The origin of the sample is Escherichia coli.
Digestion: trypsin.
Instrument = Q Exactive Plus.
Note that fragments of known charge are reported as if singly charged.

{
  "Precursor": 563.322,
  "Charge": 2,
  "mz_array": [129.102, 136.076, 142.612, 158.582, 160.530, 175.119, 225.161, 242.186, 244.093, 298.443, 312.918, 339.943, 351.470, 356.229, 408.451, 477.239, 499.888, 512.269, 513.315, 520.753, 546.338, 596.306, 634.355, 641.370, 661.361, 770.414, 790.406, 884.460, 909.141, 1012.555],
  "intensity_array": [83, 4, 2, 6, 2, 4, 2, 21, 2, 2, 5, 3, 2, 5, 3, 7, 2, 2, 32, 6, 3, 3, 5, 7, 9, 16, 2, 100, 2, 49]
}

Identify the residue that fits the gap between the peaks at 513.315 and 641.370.
Peak-to-peak difference 128.055; matches glutamine (Q), residue mass 128.059.

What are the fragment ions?
884.460	y7
1012.555	y8
513.315	y4
242.186	b2
770.414	y6
641.370	y5
356.229	b3
175.119	y1
596.306	b5-NH3
225.161	b2-NH3
244.093	internal-NE

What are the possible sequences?
LKNEQPQIR
Confidence in the match: secure

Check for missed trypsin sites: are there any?
Yes, 1: after K2.